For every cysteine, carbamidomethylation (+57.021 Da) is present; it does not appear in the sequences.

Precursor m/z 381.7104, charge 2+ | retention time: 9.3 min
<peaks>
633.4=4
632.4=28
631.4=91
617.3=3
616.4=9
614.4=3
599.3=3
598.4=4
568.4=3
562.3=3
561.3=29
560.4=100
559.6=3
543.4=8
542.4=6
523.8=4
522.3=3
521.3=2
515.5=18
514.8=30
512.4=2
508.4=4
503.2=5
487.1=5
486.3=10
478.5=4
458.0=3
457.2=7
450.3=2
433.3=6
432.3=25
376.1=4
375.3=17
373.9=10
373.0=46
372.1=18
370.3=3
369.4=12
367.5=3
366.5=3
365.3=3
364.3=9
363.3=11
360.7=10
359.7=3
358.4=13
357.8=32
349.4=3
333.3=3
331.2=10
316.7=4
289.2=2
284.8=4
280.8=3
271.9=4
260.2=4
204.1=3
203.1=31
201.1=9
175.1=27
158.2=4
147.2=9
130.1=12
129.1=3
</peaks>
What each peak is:
- y1 +K, 147.2
- y2 +I, 260.2
- y4 +TA, 432.3
- y5 +Q, 560.4
- y6 +A, 631.4
- b2 +MA, 203.1
- b5 +QTA, 503.2
- b6 +I, 616.4
- y1-H2O, 129.1
- y1-NH3, 130.1
- y5-H2O, 542.4
- y5-NH3, 543.4
- y6-NH3, 614.4
- b5-NH3, 486.3
- b6-H2O, 598.4
- a2, 175.1
- b3 or y3, 331.2
- prec-H2O 2+, 373.0
- y4 iso1, 433.3
- y5 iso1, 561.3
- b6 iso1, 617.3
- y6 iso1, 632.4
Proposed sequence: MAQTAIK
Assignment confidence: 99%
Molecular formula: C32H59N9O10S
Mass error: -5.6 ppm
Bond coverage: 5 of 6
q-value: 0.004
Observed mass: 761.406 Da

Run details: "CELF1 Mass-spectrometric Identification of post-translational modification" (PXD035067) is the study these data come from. Sample source (organism): Homo sapiens. Sample details: strain: MCF-10A; material: cells, GFP-CELF1 immunoprecipitate gel band; genotype: overexpression of GFP-tagged wild-type CELF1; extract: trypsin digest. The proteins had been digested by trypsin. Run on Orbitrap Fusion Lumos, fragmented with CID. Low-resolution MS/MS; allow 0.5 m/z on fragment masses.